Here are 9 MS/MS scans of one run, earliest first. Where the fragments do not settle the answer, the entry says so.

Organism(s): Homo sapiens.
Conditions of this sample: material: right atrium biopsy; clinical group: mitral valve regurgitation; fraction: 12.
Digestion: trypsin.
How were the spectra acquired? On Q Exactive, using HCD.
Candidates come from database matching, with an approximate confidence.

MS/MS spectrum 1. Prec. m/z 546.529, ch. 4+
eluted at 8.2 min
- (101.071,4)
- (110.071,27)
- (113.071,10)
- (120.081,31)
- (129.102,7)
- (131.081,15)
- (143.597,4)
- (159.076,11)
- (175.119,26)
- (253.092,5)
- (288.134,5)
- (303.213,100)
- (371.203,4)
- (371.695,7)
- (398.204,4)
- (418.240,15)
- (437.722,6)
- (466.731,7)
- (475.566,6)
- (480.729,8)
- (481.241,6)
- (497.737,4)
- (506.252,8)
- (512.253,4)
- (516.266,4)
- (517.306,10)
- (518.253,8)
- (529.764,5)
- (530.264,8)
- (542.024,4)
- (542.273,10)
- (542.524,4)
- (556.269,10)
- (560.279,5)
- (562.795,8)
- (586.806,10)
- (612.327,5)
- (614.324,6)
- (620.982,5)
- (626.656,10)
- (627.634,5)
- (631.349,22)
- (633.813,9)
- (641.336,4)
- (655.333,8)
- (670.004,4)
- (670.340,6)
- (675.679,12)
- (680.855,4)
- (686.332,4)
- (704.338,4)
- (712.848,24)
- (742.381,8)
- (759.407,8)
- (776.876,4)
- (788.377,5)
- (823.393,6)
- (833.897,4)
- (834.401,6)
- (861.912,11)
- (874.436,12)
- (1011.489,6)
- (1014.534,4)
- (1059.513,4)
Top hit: GTFSHRHHVLHDQNVDKR, almost certain
Peaks accounted for: imm. Q at 101.07, imm. H at 110.07, imm. F at 120.08, a2+ at 131.08, y2-NH3++ at 143.60, b2+ at 159.08, y1+ at 175.12, internal-HD at 253.09, b3-H2O+ at 288.13, y2+ at 303.21, y6-H2O++ at 371.20, y6-NH3++ at 371.70, y3+ at 418.24, y7++ at 437.72, b12+++ at 475.57, b8++ at 480.73, y8-NH3++ at 497.74, y8++ at 506.25, y4+ at 517.31, b13+++ at 518.25, b9++ at 530.26, prec-H2O++++ at 542.02, prec-NH3++++ at 542.27, prec-NH3++++ iso1 at 542.52, b14+++ at 556.27, y9++ at 562.80, b10++ at 586.81, y10++ at 612.33, y5-NH3+ at 614.32, y15+++ at 626.66, b16+++ at 627.63, y5+ at 631.35, b11++ at 655.33, y16+++ at 675.68, y11++ at 680.86, b6+ at 686.33, b12-NH3++ at 704.34, b12++ at 712.85, y6-NH3+ at 742.38, y6+ at 759.41, b13++ at 776.88, b7+ at 823.39, b14++ at 833.90, b14++ iso1 at 834.40, y7+ at 874.44, y8+ at 1011.49, b9+ at 1059.51

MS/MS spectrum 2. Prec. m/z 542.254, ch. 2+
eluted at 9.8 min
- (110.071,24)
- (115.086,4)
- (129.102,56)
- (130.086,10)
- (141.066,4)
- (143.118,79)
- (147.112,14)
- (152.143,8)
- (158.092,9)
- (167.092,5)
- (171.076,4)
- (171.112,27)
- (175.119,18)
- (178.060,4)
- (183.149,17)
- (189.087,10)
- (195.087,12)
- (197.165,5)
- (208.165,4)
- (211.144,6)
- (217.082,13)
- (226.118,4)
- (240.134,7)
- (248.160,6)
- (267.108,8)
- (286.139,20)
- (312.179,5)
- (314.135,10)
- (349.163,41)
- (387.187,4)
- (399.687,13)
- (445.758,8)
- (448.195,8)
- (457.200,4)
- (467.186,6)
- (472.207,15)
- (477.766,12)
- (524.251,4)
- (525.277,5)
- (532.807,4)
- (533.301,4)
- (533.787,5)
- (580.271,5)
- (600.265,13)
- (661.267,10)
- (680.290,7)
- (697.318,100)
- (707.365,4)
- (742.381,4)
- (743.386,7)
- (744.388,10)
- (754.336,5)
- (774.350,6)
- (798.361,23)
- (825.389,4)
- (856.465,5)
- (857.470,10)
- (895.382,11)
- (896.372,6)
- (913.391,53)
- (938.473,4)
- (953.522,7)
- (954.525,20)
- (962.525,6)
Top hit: GIDTPQC[+57.0215]HR, almost certain
Peaks accounted for: imm. H at 110.07, a2+ at 143.12, y1-NH3+ at 158.09, b2+ at 171.11, y1+ at 175.12, internal-DT-CO at 189.09, internal-DT at 217.08, internal-PQ at 226.12, b3+ at 286.14, y2+ at 312.18, internal-DTP at 314.14, y5++ at 349.16, b4+ at 387.19, y6++ at 399.69, y7-H2O++ at 448.20, y7++ at 457.20, y3+ at 472.21, y4+ at 600.27, y5-NH3+ at 680.29, y5+ at 697.32, y6+ at 798.36, y7-H2O+ at 895.38, y7-NH3+ at 896.37, y7+ at 913.39

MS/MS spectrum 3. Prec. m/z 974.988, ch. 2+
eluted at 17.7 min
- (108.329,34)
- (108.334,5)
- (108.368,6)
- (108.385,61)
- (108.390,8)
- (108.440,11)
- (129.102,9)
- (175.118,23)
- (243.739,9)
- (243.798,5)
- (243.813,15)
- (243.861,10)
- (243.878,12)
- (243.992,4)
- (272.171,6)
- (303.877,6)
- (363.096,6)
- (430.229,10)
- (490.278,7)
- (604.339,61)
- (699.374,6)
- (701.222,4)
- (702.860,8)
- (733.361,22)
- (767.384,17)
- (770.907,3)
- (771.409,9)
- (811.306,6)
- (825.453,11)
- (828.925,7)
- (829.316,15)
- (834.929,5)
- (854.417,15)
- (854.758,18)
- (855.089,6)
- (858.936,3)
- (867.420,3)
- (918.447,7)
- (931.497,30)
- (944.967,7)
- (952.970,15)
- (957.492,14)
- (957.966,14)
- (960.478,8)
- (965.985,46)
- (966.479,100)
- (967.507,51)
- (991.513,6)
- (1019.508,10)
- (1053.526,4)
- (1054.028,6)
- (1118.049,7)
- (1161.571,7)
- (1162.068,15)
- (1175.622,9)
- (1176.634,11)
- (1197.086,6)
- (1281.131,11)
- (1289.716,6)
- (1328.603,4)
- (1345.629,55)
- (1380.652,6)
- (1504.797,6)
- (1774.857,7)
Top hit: SKAEETQRSVNDLTSQR, highly likely
Peaks accounted for: y1+ at 175.12, internal-LTSQ at 430.23, y5+ at 604.34, y12++ at 702.86, y13++ at 767.38, y15++ at 867.42, prec-H2O++ at 965.99, prec-NH3++ at 966.48, y9+ at 1019.51, b12-NH3+ at 1328.60, b12+ at 1345.63, b16+ at 1774.86

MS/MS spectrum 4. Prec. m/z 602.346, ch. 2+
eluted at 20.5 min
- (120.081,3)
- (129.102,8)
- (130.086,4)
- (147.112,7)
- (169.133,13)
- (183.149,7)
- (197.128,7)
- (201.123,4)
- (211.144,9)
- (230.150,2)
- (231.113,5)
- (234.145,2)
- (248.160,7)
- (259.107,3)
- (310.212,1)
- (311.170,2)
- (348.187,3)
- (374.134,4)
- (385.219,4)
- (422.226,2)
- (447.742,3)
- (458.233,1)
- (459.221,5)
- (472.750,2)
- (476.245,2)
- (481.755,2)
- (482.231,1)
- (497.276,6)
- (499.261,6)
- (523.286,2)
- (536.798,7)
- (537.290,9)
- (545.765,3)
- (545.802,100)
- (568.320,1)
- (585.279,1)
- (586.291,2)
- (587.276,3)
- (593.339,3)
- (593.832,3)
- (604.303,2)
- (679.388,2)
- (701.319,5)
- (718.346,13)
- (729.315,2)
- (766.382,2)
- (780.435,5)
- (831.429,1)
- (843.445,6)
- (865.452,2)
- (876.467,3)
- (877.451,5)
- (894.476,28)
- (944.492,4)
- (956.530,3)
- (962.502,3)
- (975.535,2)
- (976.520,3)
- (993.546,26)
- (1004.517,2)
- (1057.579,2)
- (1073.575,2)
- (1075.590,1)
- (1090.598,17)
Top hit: IPVNTRFQTK, almost certain
Peaks accounted for: imm. F at 120.08, y1-H2O+ at 129.10, y1-NH3+ at 130.09, y1+ at 147.11, internal-PV-CO at 169.13, a2+ at 183.15, internal-PV at 197.13, b2+ at 211.14, y2-H2O+ at 230.15, y2+ at 248.16, b3+ at 310.21, internal-PVN at 311.17, y7++ at 447.74, y8++ at 497.28, y4+ at 523.29, y9-H2O++ at 536.80, y9-NH3++ at 537.29, y9++ at 545.80, internal-PVNTR at 568.32, prec-H2O++ at 593.34, prec-NH3++ at 593.83, y5+ at 679.39, y6+ at 780.44, y7-H2O+ at 876.47, y7-NH3+ at 877.45, y7+ at 894.48, b8+ at 956.53, y8-H2O+ at 975.54, y8-NH3+ at 976.52, y8+ at 993.55, b9+ at 1057.58, y9-NH3+ at 1073.58, y9+ at 1090.60

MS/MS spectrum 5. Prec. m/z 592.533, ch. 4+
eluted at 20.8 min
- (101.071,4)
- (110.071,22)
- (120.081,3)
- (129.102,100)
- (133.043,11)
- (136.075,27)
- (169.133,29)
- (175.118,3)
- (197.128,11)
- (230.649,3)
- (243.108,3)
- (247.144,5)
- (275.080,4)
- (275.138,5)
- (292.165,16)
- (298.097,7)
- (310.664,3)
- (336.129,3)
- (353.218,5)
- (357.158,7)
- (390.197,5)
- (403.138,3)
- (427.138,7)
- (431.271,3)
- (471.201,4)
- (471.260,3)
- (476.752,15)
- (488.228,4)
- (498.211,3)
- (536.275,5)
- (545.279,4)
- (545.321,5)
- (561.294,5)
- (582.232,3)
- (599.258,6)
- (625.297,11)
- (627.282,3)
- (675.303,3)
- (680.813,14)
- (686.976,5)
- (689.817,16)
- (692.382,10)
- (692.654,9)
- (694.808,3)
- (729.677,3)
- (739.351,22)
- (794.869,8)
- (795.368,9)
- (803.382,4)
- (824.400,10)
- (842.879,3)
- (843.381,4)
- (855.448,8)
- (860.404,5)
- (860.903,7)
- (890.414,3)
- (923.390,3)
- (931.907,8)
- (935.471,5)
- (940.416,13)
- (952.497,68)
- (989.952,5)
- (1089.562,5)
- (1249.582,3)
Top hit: YKPVC[+57.0215]NQVEC[+57.0215]HPYFNQRK, almost certain
Peaks accounted for: imm. Q at 101.07, imm. H at 110.07, imm. F at 120.08, y1-H2O+ at 129.10, imm. C(cam) at 133.04, imm. Y at 136.08, internal-PV-CO at 169.13, internal-PV at 197.13, internal-NQ at 243.11, internal-C[+57.0215]N at 275.08, b2-NH3+ at 275.14, b2+ at 292.17, internal-C[+57.0215]H at 298.10, internal-PVC[+57.0215] at 357.16, internal-C[+57.0215]NQ at 403.14, internal-EC[+57.0215]H at 427.14, y3+ at 431.27, internal-PVC[+57.0215]N at 471.20, b4-NH3+ at 471.26, y7++ at 476.75, y8++ at 545.28, internal-PVC[+57.0215]NQ at 599.26, y9++ at 625.30, y14+++ at 627.28, y10-H2O++ at 680.81, y10++ at 689.82, y5+ at 692.38, y16+++ at 692.65, y11++ at 739.35, y12-NH3++ at 794.87, y12-NH3++ iso1 at 795.37, y12++ at 803.38, y6+ at 855.45, y13++ at 860.40, y13++ iso1 at 860.90, b7+ at 890.41, y14-NH3++ at 931.91, y7-NH3+ at 935.47, y14++ at 940.42, y7+ at 952.50, y15++ at 989.95, y8+ at 1089.56, y9+ at 1249.58

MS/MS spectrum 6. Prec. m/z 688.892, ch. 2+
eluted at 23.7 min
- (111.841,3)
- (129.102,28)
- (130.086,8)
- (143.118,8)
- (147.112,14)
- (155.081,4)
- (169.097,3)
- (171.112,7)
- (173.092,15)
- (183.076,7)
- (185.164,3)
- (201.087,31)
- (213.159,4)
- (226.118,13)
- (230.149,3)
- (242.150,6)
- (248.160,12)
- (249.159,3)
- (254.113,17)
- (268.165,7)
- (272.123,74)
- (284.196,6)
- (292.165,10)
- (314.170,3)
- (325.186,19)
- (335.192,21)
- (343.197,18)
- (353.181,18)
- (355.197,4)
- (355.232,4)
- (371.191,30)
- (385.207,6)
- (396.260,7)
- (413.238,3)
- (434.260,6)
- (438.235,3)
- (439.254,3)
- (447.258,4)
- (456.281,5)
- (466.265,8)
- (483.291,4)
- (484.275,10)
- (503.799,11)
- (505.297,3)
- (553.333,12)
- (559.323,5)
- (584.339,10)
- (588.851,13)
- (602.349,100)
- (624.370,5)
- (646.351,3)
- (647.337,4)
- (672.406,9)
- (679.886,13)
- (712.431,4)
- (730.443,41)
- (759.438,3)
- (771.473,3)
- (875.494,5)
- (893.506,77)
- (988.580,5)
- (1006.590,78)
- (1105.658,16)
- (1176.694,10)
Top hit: EAAVLYKPAVSTK, almost certain
Peaks accounted for: y1-H2O+ at 129.10, y1-NH3+ at 130.09, internal-AV-CO at 143.12, y1+ at 147.11, internal-PA at 169.10, internal-AV at 171.11, a2+ at 173.09, b2-H2O+ at 183.08, internal-VL-CO at 185.16, b2+ at 201.09, internal-VL at 213.16, y2-H2O+ at 230.15, internal-AAV at 242.15, y2+ at 248.16, b3-H2O+ at 254.11, internal-PAV at 268.17, b3+ at 272.12, internal-AVL at 284.20, internal-YK at 292.17, y3+ at 335.19, a4+ at 343.20, b4-H2O+ at 353.18, internal-PAVS at 355.20, internal-AAVL at 355.23, b4+ at 371.19, internal-KPAV at 396.26, y4+ at 434.26, y8++ at 447.26, a5+ at 456.28, b5-H2O+ at 466.27, b5+ at 484.28, y9++ at 503.80, y5+ at 505.30, y10++ at 553.33, y6-H2O+ at 584.34, y11++ at 588.85, y6+ at 602.35, y12++ at 624.37, b6+ at 647.34, prec-H2O++ at 679.89, y7-H2O+ at 712.43, y7+ at 730.44, y8-H2O+ at 875.49, y8+ at 893.51, y9-H2O+ at 988.58, y9+ at 1006.59, y10+ at 1105.66, y11+ at 1176.69

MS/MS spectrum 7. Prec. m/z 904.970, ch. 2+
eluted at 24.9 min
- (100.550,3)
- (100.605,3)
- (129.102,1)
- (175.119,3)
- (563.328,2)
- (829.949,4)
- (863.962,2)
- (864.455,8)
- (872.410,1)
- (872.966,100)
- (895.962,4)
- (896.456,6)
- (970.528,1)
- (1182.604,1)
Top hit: RKLVSQEEM[+15.9949]EFIQR, about even
Peaks accounted for: y1+ at 175.12, y4+ at 563.33, prec-CH4SO++ at 872.97, prec-H2O++ at 895.96, prec-NH3++ at 896.46, b8+ at 970.53, b10-CH4SO+ at 1182.60

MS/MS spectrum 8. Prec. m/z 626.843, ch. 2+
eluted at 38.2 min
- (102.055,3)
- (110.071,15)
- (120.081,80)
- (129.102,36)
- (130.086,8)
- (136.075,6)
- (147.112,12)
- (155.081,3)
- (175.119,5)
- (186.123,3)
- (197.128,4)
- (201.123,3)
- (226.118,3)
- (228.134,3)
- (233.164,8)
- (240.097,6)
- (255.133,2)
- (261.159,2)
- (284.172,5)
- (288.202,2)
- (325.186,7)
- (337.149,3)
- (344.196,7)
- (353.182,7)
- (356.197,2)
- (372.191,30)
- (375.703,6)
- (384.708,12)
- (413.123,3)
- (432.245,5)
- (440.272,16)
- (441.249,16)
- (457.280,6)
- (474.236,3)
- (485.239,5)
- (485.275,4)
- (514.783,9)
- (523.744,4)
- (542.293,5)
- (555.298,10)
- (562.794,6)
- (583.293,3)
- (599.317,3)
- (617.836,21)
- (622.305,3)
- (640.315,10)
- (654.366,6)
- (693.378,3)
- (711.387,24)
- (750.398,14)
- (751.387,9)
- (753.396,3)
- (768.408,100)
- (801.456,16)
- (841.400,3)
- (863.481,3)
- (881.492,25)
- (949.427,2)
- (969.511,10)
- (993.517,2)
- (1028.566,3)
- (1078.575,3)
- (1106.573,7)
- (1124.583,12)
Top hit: [-17.0265]-QLFLGGVDRHK, almost certain
Peaks accounted for: imm. H at 110.07, imm. F at 120.08, y1-H2O+ at 129.10, y1-NH3+ at 130.09, y1+ at 147.11, a2+ at 197.13, internal-LGG at 228.13, internal-LF-CO at 233.16, internal-LF at 261.16, y2+ at 284.17, a3+ at 344.20, y6++ at 356.20, b3+ at 372.19, y7-H2O++ at 375.70, y7++ at 384.71, y8-H2O++ at 432.25, y3+ at 440.27, y8++ at 441.25, a4+ at 457.28, b4+ at 485.28, y9++ at 514.78, b5+ at 542.29, y4+ at 555.30, b6+ at 599.32, prec-H2O++ at 617.84, y5+ at 654.37, y6-H2O+ at 693.38, y6+ at 711.39, y7-H2O+ at 750.40, y7-NH3+ at 751.39, y7+ at 768.41, y8-H2O+ at 863.48, y8+ at 881.49, b9+ at 969.51, y9+ at 1028.57, a10+ at 1078.58, b10+ at 1106.57

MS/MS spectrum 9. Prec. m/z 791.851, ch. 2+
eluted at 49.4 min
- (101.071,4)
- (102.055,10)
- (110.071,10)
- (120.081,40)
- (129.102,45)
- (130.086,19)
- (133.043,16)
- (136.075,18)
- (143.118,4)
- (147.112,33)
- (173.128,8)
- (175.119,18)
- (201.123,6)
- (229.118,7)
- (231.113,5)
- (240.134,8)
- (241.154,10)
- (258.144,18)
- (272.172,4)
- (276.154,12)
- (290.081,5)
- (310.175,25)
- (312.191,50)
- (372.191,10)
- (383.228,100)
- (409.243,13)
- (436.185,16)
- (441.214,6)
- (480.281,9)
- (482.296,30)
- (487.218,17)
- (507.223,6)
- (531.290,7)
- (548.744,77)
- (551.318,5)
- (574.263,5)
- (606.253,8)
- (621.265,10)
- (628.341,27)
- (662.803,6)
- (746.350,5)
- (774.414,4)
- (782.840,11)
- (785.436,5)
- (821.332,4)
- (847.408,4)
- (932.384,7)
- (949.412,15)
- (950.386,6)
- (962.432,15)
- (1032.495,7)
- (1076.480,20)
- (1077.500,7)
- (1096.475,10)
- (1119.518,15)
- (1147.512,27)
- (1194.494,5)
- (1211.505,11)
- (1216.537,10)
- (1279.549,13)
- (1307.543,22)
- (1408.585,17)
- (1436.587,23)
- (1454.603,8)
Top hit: [-17.0265]-QFLDFGRDNAC[+57.0215]EK, almost certain
Peaks accounted for: imm. Q at 101.07, imm. E at 102.06, imm. F at 120.08, y1-H2O+ at 129.10, y1-NH3+ at 130.09, imm. C(cam) at 133.04, y1+ at 147.11, internal-LD-CO at 201.12, internal-LD at 229.12, a2+ at 231.11, y2-H2O+ at 258.14, y2+ at 276.15, internal-C[+57.0215]E at 290.08, b3+ at 372.19, y3+ at 436.19, b4+ at 487.22, y4+ at 507.22, y9++ at 548.74, b10++ at 574.26, y10++ at 606.25, y5+ at 621.27, y11++ at 662.80, prec-H2O++ at 782.84, b7+ at 847.41, y8-NH3+ at 932.38, y8+ at 949.41, b8+ at 962.43, b9+ at 1076.48, y9+ at 1096.48, a10+ at 1119.52, b10+ at 1147.51, y10+ at 1211.51, a11+ at 1279.55, b11+ at 1307.54, a12+ at 1408.59, b12+ at 1436.59